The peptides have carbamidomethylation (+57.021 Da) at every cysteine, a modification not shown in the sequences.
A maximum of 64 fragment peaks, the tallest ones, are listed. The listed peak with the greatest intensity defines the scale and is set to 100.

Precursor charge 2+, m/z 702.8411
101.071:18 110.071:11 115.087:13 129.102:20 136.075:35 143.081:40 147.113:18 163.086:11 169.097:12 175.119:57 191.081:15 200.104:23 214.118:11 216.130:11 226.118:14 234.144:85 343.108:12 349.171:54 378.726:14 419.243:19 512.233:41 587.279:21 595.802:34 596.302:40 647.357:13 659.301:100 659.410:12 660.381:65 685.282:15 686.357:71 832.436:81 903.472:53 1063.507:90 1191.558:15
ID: AAAQCAGQEVMIR, 99%
PTMs: only the fixed ones | Calculated mass: 1403.6650 Da | Precursor mass error: +1.9 ppm | Matched intensity: 38% | Bond coverage: 8 of 12 | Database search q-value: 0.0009
Explained peaks:
101.071 18 imm Q
110.071 11 none
115.087 13 a2
129.102 20 none
136.075 35 none
143.081 40 b2
147.113 18 none
163.086 11 none
169.097 12 none
175.119 57 y1
191.081 15 none
200.104 23 none
214.118 11 b3
216.130 11 none
226.118 14 none
234.144 85 none
343.108 12 none
349.171 54 none
378.726 14 none
419.243 19 y3
512.233 41 none
587.279 21 y10-H2O++
595.802 34 none
596.302 40 none
647.357 13 y5
659.301 100 none
659.410 12 none
660.381 65 none
685.282 15 none
686.357 71 none
832.436 81 y7
903.472 53 y8
1063.507 90 y9
1191.558 15 y10

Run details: Digestion was done with trypsin. The mass spectrometer used for acquisition was Q Exactive.